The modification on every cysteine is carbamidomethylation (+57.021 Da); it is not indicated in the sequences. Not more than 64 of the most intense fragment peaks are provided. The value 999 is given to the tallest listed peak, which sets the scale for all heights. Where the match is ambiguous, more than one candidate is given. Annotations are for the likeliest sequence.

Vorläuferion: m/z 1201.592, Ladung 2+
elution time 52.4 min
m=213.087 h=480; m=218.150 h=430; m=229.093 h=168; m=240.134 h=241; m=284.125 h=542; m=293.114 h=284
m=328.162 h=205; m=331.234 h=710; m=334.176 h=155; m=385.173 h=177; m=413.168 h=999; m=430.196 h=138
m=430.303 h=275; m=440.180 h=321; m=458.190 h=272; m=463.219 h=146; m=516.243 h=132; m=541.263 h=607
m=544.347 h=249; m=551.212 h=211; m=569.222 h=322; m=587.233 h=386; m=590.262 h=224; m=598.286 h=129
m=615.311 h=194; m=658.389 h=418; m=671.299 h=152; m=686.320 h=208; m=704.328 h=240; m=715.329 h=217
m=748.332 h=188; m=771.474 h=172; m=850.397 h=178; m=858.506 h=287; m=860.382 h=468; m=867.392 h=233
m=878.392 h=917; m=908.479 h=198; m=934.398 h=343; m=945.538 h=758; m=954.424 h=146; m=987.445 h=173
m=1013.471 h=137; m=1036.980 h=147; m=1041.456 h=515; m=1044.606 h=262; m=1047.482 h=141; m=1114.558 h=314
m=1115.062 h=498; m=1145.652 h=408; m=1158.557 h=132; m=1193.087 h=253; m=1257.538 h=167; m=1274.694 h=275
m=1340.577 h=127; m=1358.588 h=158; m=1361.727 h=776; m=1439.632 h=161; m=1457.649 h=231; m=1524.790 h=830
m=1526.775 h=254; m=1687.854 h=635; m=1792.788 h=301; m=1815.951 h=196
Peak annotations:
m/z 218.150: y2 +AK
m/z 331.234: y3 +L
m/z 430.303: y4 +V
m/z 544.347: y5 +N
m/z 658.389: y6 +N
m/z 771.474: y7 +L
m/z 858.506: y8 +S
m/z 945.538: y9 +S
m/z 1044.606: y10 +V
m/z 1145.652: y11 +T
m/z 1274.694: y12 +E
m/z 1361.727: y13 +S
m/z 1524.790: y14 +Y
m/z 1687.854: y15 +Y
m/z 1815.951: y16 +K
m/z 908.479: y16 2+
m/z 1114.558: y20 2+
m/z 458.190: b5
m/z 587.233: b6 +E
m/z 715.329: b7 +K
m/z 878.392: b8 +Y
m/z 1041.456: b9 +Y
m/z 1257.538: b11 +SE
m/z 1358.588: b12 +T
m/z 1457.649: b13 +V
m/z 440.180: b5-H2O
m/z 569.222: b6-H2O
m/z 860.382: b8-H2O
m/z 1340.577: b12-H2O
m/z 1439.632: b13-H2O
m/z 430.196: a5
m/z 850.397: a8
m/z 1193.087: prec-NH3 2+
m/z 213.087: int. PD
m/z 229.093: int. NN
m/z 284.125: int. PDA
m/z 328.162: int. NNV
m/z 413.168: int. PDAE
m/z 541.263: int. PDAEK
m/z 704.328: int. PDAEKY
m/z 1115.062: y20 2+ 13C
Proposed sequence: SSPDAEKYYSETVSSLNNVLAK [0.99]
Modifications: none; Theoretical neutral mass: 2401.1649 Da; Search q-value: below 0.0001; Observed mass: 2401.169 Da; Residues the ladder does not order: P3-A5, A21-K22

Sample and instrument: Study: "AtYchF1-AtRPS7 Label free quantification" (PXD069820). The sample derives from Arabidopsis thaliana. Experimental condition: material: whole seedlings; time: 11 days old. Proteins were subjected to digestion with trypsin. Instrument and fragmentation method: Orbitrap Fusion Lumos, HCD.